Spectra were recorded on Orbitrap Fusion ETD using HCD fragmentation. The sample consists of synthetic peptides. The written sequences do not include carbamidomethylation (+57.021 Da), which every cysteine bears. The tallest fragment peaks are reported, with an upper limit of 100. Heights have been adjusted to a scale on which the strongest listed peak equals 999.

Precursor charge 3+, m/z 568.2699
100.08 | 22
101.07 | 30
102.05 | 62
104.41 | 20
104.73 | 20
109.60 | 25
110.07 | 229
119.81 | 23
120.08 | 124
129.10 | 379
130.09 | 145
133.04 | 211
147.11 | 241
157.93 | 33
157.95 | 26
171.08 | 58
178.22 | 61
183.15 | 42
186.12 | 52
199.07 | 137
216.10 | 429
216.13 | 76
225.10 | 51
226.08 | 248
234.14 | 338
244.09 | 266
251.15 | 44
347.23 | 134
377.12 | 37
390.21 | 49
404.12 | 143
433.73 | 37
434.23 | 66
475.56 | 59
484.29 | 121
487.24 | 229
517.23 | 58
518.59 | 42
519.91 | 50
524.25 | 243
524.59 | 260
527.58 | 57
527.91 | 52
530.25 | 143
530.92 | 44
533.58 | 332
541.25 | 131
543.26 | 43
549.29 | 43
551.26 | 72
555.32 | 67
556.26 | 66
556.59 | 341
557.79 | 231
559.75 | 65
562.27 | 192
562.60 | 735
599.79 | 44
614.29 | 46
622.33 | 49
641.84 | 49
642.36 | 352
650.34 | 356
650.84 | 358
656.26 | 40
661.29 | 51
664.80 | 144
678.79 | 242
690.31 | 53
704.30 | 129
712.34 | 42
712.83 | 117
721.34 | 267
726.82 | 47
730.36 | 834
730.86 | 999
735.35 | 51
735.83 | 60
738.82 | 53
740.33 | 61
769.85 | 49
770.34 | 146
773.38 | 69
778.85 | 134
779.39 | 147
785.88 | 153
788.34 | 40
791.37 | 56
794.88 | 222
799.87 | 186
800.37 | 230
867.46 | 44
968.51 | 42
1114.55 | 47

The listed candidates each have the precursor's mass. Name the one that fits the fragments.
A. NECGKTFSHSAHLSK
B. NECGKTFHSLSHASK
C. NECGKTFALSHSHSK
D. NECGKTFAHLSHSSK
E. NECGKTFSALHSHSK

A = NECGKTFSHSAHLSK.

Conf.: 99%
Annotated peaks:
| m/z | ion |
|---|---|
| 102.05 | E immonium |
| 110.07 | H immonium |
| 120.08 | F immonium |
| 129.10 | y1-H2O |
| 130.09 | y1-NH3 |
| 133.04 | C(cam) immonium |
| 147.11 | y1 |
| 186.12 | int GK |
| 216.10 | a2 |
| 216.13 | y2-H2O |
| 225.10 | int SH |
| 226.08 | b2-H2O |
| 234.14 | y2 |
| 244.09 | b2 |
| 251.15 | int HL |
| 347.23 | y3 |
| 390.21 | y7^2+ |
| 404.12 | b3 |
| 433.73 | y8^2+ |
| 434.23 | int GKTF |
| 484.29 | y4 |
| 487.24 | y13^3+ |
| 530.25 | y14^3+ |
| 555.32 | y5 |
| 557.79 | y10^2+ |
| 562.27 | parent-H2O^3+ |
| 562.60 | parent-NH3^3+ |
| 641.84 | y12-NH3^2+ |
| 642.36 | y6 |
| 650.34 | y12^2+ |
| 650.84 | y12^2+ 13C |
| 678.79 | b12^2+ |
| 721.34 | y13-H2O^2+ |
| 726.82 | b13-NH3^2+ |
| 730.36 | y13^2+ |
| 730.86 | y13^2+ 13C |
| 769.85 | b14-H2O^2+ |
| 770.34 | b14-NH3^2+ |
| 778.85 | b14^2+ |
| 785.88 | y14-H2O^2+ |
| 794.88 | y14^2+ |
| 1114.55 | y10 |